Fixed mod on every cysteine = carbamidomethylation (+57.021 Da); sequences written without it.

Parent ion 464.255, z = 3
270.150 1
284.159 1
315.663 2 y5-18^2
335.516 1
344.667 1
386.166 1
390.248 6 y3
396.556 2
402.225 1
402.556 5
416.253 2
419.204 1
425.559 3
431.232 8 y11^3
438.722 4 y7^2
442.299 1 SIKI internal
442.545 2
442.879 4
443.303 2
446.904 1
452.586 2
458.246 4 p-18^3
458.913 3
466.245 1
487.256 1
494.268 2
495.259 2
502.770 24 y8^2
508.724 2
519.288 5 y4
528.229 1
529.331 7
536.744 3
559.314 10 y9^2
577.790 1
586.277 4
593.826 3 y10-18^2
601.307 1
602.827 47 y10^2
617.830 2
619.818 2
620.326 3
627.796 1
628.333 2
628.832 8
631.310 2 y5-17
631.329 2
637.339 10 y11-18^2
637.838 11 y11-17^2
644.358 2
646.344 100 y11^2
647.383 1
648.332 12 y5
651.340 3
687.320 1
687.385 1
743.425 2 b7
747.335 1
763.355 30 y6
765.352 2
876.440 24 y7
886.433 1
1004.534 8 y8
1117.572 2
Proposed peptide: VSSIKIDEESKR, 99%
Modifications: none; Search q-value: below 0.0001

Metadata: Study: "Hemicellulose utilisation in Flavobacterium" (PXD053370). This sample is of Flavobacterium sp. F52 origin. Whole-cell proteomics of Flavobacterium strains grown on xyloglucan versus glucose as sole carbon source to identify the machinery for xyloglucan utilisation. Triplicate cultures were compared by label-free quantification, revealing an induced polysaccharide utilisation locus (XyGUL). Sample conditions: strain: DSM2064 (UW101); material: whole cells; medium: minimal A medium with glucose. Proteolytic enzyme: trypsin. Data acquired on Orbitrap Fusion.